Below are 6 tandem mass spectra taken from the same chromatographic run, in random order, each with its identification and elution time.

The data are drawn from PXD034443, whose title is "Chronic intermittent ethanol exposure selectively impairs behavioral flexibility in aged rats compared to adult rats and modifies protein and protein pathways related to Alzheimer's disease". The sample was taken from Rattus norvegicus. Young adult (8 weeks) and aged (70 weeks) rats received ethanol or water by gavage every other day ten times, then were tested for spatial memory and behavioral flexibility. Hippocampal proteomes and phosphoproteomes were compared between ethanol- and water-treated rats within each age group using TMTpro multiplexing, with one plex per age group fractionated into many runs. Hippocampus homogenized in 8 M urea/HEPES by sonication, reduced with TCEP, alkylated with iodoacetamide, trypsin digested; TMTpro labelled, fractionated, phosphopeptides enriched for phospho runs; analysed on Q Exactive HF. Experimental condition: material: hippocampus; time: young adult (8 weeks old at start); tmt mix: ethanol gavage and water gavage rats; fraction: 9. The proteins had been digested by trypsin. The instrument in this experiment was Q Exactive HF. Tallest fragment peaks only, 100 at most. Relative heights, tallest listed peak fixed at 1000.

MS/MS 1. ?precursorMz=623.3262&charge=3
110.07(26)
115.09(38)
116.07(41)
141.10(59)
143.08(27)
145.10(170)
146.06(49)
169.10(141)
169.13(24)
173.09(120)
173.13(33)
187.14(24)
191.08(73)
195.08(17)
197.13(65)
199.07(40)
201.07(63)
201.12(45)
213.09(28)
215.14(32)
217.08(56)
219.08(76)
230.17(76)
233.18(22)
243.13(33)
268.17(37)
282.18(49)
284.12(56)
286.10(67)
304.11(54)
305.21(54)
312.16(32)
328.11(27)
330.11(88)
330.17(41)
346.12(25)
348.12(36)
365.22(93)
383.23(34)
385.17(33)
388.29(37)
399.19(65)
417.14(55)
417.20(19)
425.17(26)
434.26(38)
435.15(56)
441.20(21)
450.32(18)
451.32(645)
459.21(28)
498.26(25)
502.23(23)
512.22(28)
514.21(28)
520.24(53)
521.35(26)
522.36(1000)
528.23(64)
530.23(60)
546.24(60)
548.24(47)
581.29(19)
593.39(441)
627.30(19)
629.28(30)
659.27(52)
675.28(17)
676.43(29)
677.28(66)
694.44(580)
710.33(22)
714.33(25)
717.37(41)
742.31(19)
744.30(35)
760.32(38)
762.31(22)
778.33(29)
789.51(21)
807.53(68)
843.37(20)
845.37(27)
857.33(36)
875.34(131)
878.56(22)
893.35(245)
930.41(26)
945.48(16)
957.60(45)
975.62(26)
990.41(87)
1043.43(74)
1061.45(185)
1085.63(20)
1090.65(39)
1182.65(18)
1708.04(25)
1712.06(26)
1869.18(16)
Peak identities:
* 451.32 = y1+
* 522.36 = y2+
* 593.39 = y3+
* 694.44 = y4+
* 807.53 = y5+
* 878.56 = y6+
* 975.62 = y7+
* 1090.65 = y8+
* 219.08 = b2+
* 348.12 = b3+
* 435.15 = b4+
* 548.24 = b5+
* 677.28 = b6+
* 778.33 = b7+
* 893.35 = b8+
* 990.41 = b9+
* 1061.45 = b10+
* 676.43 = y4-H2O+
* 789.51 = y5-H2O+
* 957.60 = y7-H2O+
* 201.07 = b2-H2O+
* 330.11 = b3-H2O+
* 417.14 = b4-H2O+
* 530.23 = b5-H2O+
* 659.27 = b6-H2O+
* 760.32 = b7-H2O+
* 875.34 = b8-H2O+
* 1043.43 = b10-H2O+
* 191.08 = a2+
* 520.24 = a5+
* 115.09 = internal AA-CO
* 141.10 = internal PA-CO
* 143.08 = internal AA
* 145.10 = internal TA-CO
* 169.10 = internal PA
* 173.09 = internal TA
* 173.13 = internal SL-CO
* 187.14 = internal IT-CO
* 197.13 = internal IT-H2O
* 199.07 = internal SE-H2O
* 201.12 = internal SL
* 213.09 = internal DP
* 215.14 = internal IT
* 217.08 = internal SE
* 243.13 = internal LE
* 282.18 = internal PAI
* 284.12 = internal DPA
* 286.10 = internal SES-H2O
* 304.11 = internal SES
* 312.16 = internal ESL-H2O
* 328.11 = internal ETD-H2O
* 330.17 = internal ESL
* 346.12 = internal ETD
* 383.23 = internal PAIT
* 385.17 = internal TDPA
* 417.20 = internal SESL
* 459.21 = internal ESLE
* 305.21 = cleaved tag
Interpretation: MSESLETDPAITAAK[TMTpro]
Probability correct: 99%
Eluted at 65.4 min

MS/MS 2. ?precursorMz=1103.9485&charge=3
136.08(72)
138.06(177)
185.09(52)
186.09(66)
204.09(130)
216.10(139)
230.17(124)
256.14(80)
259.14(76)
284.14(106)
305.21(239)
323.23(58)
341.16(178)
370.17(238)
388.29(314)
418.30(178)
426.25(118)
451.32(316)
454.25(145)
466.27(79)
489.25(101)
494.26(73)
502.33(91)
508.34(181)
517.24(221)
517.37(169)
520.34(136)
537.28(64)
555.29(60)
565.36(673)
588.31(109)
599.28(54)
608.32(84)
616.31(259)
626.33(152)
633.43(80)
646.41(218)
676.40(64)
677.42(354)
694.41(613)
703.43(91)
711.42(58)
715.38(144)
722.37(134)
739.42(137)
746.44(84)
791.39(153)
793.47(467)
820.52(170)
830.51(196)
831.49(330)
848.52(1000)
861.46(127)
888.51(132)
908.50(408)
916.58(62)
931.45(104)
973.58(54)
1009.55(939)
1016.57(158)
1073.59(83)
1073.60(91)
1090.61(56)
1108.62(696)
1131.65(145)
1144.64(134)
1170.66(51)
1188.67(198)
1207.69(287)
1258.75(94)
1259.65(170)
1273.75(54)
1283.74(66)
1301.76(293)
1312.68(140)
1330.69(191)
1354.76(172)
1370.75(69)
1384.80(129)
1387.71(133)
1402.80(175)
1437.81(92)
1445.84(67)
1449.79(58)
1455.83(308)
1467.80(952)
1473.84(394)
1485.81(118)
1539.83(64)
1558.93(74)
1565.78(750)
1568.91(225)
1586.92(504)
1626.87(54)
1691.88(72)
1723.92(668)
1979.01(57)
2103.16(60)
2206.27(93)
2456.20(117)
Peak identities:
* 451.32 = y1+
* 508.34 = y2+
* 565.36 = y3+
* 694.41 = y4+
* 793.47 = y5+
* 908.50 = y6+
* 1009.55 = y7+
* 1108.62 = y8+
* 1207.69 = y9+
* 1354.76 = y10+
* 1539.83 = y12+
* 1626.87 = y13+
* 1723.92 = y14+
* 216.10 = b2+
* 848.52 = b5+
* 1131.65 = b7+
* 1188.67 = b8+
* 1301.76 = b9+
* 1402.80 = b10+
* 1473.84 = b11+
* 1586.92 = b12+
* 2103.16 = b17+
* 676.40 = y4-H2O+
* 1090.61 = y8-H2O+
* 830.51 = b5-H2O+
* 831.49 = b5-NH3+
* 1170.66 = b8-H2O+
* 1283.74 = b9-H2O+
* 1384.80 = b10-H2O+
* 1455.83 = b11-H2O+
* 1568.91 = b12-H2O+
* 820.52 = a5+
* 1273.75 = a9+
* 1445.84 = a11+
* 1558.93 = a12+
* 185.09 = internal PS
* 186.09 = internal GQ
* 256.14 = internal PW-CO
* 284.14 = internal PW
* 341.16 = internal PWG
* 370.17 = internal PSGQ
* 454.25 = internal PWGI
* 502.33 = internal SK[TMTpro]-H2O
* 517.24 = internal PSGQF
* 520.34 = internal SK[TMTpro]
* 555.29 = internal PWGIT
* 616.31 = internal PSGQFV
* 626.33 = internal PWGITA
* 633.43 = internal LSK[TMTpro]
* 305.21 = cleaved tag
Interpretation: SQLSK[TMTpro]PWGITALPSGQFVVTDVEGGK[TMTpro]
Probability correct: 99%
Eluted at 94.9 min

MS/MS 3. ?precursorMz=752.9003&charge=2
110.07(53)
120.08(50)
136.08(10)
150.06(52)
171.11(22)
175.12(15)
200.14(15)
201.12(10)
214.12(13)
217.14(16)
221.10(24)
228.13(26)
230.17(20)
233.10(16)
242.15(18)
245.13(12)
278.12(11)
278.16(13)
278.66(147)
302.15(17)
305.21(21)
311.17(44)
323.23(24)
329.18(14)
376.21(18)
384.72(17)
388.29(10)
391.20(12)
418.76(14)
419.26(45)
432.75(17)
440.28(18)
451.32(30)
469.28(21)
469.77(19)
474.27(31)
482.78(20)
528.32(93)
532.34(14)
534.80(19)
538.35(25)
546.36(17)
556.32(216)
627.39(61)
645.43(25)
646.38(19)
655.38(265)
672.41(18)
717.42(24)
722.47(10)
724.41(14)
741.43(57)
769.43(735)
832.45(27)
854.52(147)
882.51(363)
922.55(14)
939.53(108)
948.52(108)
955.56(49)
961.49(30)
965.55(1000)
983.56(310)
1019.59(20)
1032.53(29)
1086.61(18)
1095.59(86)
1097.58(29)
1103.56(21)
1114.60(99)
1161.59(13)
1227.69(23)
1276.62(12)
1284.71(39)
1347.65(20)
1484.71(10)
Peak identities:
* 150.06 = y1+
* 221.10 = y2+
* 278.12 = y3+
* 391.20 = y4+
* 419.26 = b2+
* 556.32 = b3+
* 655.38 = b4+
* 769.43 = b5+
* 882.51 = b6+
* 983.56 = b7+
* 1114.60 = b8+
* 1227.69 = b9+
* 1284.71 = b10+
* 432.75 = b6-H2O++
* 965.55 = b7-H2O+
* 1097.58 = b8-NH3+
* 528.32 = a3+
* 627.39 = a4+
* 741.43 = a5+
* 854.52 = a6+
* 955.56 = a7+
* 1086.61 = a8+
* 171.11 = internal LG
* 200.14 = internal NL-CO
* 214.12 = internal VN
* 217.14 = internal ML-CO
* 228.13 = internal NL
* 233.10 = internal TM
* 242.15 = internal LGA
* 245.13 = internal ML
* 302.15 = internal MLG
* 311.17 = internal NLT-H2O
* 329.18 = internal NLT
* 110.07 = Imm-H
* 305.21 = cleaved tag
Interpretation: [TMTpro]-GGHVNLTMLGAM
Probability correct: 99%
Eluted at 83.8 min

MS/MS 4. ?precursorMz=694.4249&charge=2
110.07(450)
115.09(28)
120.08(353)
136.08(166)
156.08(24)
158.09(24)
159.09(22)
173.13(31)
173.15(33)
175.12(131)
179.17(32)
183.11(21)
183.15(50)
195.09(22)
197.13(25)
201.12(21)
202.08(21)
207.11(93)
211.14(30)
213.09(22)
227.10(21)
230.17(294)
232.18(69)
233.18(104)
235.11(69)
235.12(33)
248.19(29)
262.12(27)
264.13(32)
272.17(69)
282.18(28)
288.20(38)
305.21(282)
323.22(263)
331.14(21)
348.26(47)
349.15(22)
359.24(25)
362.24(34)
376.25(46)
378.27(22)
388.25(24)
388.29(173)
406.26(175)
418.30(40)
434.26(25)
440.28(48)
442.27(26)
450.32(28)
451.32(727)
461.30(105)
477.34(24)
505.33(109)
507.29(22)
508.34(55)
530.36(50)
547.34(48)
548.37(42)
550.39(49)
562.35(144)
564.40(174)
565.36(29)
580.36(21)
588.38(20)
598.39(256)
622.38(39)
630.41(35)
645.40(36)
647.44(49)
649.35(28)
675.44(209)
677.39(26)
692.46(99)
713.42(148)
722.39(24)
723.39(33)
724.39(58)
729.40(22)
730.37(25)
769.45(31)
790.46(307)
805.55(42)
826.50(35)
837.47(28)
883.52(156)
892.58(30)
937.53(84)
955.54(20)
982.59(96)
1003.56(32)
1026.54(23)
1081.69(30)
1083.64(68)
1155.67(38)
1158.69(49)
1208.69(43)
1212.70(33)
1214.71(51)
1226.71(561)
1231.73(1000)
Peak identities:
* 451.32 = y1+
* 598.39 = y2+
* 713.42 = y3+
* 826.50 = y4+
* 883.52 = y5+
* 442.27 = y5++
* 982.59 = y6+
* 406.26 = b1+
* 505.33 = b2+
* 562.35 = b3+
* 675.44 = b4+
* 790.46 = b5+
* 937.53 = b6+
* 378.27 = a1+
* 477.34 = a2+
* 647.44 = a4+
* 120.08 = Imm-F
* 305.21 = cleaved tag
Interpretation: [TMTpro]-TVGIDFK[TMTpro]
Probability correct: 99%
Eluted at 75.4 min

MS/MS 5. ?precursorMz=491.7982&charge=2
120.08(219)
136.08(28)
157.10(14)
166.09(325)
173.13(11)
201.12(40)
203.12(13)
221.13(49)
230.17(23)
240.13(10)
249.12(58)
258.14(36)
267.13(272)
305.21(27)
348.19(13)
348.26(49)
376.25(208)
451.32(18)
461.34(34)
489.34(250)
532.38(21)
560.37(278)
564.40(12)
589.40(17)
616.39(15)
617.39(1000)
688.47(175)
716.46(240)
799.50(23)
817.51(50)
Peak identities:
* 166.09 = y1+
* 267.13 = y2+
* 376.25 = b1+
* 489.34 = b2+
* 560.37 = b3+
* 617.39 = b4+
* 716.46 = b5+
* 817.51 = b6+
* 249.12 = y2-H2O+
* 348.19 = y3-H2O+
* 799.50 = b6-H2O+
* 348.26 = a1+
* 461.34 = a2+
* 532.38 = a3+
* 589.40 = a4+
* 688.47 = a5+
* 157.10 = internal GV
* 173.13 = internal VT-CO
* 201.12 = internal VT
* 240.13 = internal GVT-H2O
* 258.14 = internal GVT
* 120.08 = Imm-F
* 305.21 = cleaved tag
Interpretation: [TMTpro]-ALAGVTF
Probability correct: 99%
Eluted at 96.3 min

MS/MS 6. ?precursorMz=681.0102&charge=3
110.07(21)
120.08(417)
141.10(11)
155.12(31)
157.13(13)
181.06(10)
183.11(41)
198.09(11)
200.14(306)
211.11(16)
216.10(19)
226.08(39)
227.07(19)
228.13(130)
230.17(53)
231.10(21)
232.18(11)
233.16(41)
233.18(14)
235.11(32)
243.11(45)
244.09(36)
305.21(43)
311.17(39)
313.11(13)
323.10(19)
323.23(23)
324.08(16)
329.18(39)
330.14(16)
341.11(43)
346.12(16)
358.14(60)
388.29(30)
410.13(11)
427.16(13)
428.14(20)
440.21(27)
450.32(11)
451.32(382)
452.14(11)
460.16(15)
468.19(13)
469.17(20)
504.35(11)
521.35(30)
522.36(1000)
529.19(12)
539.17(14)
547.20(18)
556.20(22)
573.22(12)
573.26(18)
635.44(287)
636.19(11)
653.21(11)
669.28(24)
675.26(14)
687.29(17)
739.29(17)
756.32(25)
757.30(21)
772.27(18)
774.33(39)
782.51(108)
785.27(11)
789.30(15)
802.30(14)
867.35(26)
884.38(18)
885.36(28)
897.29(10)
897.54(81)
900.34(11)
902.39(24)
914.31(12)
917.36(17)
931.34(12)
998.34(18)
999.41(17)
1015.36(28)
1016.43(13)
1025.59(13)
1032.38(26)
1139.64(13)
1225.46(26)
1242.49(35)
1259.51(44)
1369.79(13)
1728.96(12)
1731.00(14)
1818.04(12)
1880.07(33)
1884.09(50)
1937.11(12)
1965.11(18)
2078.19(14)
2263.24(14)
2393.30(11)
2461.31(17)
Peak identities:
* 451.32 = y1+
* 522.36 = y2+
* 635.44 = y3+
* 782.51 = y4+
* 897.54 = y5+
* 1025.59 = y6+
* 1139.64 = y7+
* 228.13 = b2+
* 329.18 = b3+
* 573.26 = b5+
* 687.29 = b6+
* 774.33 = b7+
* 902.39 = b8+
* 1016.43 = b9+
* 1259.51 = b11+
* 504.35 = y2-H2O+
* 211.11 = b2-NH3+
* 311.17 = b3-H2O+
* 440.21 = b4-H2O+
* 669.28 = b6-H2O+
* 756.32 = b7-H2O+
* 757.30 = b7-NH3+
* 884.38 = b8-H2O+
* 885.36 = b8-NH3+
* 999.41 = b9-NH3+
* 1242.49 = b11-NH3+
* 200.14 = a2+
* 198.09 = internal SQ-H2O
* 216.10 = internal SQ
* 231.10 = internal TE
* 243.11 = internal QN
* 244.09 = internal QD
* 330.14 = internal NSQ
* 346.12 = internal TED
* 358.14 = internal NQD
* 460.16 = internal TEDN
* 120.08 = Imm-F
* 305.21 = cleaved tag
Interpretation: NLTEDNSQNQDFIAK[TMTpro]
Probability correct: 99%
Eluted at 60.2 min